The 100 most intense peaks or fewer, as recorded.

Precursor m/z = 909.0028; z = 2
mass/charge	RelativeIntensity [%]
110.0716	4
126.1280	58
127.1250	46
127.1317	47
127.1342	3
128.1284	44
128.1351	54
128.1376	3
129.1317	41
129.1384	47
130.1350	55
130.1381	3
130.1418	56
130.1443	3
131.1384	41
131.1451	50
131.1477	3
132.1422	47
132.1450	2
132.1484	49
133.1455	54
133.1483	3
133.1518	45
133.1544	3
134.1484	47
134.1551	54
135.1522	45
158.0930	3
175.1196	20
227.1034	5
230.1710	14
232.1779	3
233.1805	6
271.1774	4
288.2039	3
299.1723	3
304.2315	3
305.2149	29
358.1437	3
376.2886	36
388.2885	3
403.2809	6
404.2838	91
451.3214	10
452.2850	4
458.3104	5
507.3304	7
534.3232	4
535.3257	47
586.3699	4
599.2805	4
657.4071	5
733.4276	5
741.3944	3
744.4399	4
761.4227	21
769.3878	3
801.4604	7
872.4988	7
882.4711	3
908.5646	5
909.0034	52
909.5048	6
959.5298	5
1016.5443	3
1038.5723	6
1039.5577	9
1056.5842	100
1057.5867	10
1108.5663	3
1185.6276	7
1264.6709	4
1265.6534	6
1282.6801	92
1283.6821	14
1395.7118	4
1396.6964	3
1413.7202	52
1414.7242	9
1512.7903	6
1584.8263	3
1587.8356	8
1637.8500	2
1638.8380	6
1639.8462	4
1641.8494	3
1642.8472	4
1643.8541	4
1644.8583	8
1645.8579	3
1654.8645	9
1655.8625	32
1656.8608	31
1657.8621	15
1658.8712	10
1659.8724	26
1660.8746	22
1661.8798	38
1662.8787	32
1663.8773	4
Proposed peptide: (+304.21)-VMPEPSAGSAQGLLR (0.99)
Modified residues: a TMTpro tag on the N-terminus
Chemical formula: C72[13C]7H134N20[15N]2O24S
Theoretical neutral mass: 1815.9838 Da
Intensity explained: 82%
From protein: Transcriptional repressor p66 alpha (Gatad2a, Q8CHY6)
Species: Mus musculus
Neutral mass: 1815.991 Da
Fragment assignments: y1 (175.1196); y2 (288.2039); y4 (458.3104); y5 (586.3699); y6 (657.4071); y7 (744.4399); y8 (801.4604); y9 (872.4988); y10 (959.5298); y11 (1056.5842); y12 (1185.6276); y13 (1282.6801); y14 (1413.7202); b1 (404.2838); b2 (535.3257); b4 (761.4227); b7 (1016.5443); y1-NH3 (158.0930); y2-NH3 (271.1774); y11-H2O (1038.5723); y11-NH3 (1039.5577); y13-H2O (1264.6709); y13-NH3 (1265.6534); y14-H2O (1395.7118); y14-NH3 (1396.6964); a1 (376.2886); a2 (507.3304); a4 (733.4276); p²⁺ (909.0034); PE internal (227.1034); QGL internal (299.1723); MPE internal (358.1437); whole tag (305.2149); tag reporter (126.1280); tag reporter (127.1250); tag reporter (127.1317); tag reporter (127.1342); tag reporter (128.1284); tag reporter (128.1351); tag reporter (128.1376); tag reporter (129.1317); tag reporter (129.1384); tag reporter (130.1350); tag reporter (130.1381); tag reporter (130.1418); tag reporter (130.1443); tag reporter (131.1384); tag reporter (131.1451); tag reporter (131.1477); tag reporter (132.1422); tag reporter (132.1450); tag reporter (132.1484); tag reporter (133.1455); tag reporter (133.1483); tag reporter (133.1518); tag reporter (133.1544); tag reporter (134.1484); tag reporter (134.1551); tag reporter (135.1522); p²⁺ isotope (909.5048); y11 isotope (1057.5867); y13 isotope (1283.6821); y14 isotope (1414.7242)

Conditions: The analysed material came from Mus musculus. Sample conditions: run type: fraction series; material: liver; fraction: 40. Proteins were digested with trypsin. Spectra were recorded on Orbitrap Exploris 480 using HCD fragmentation.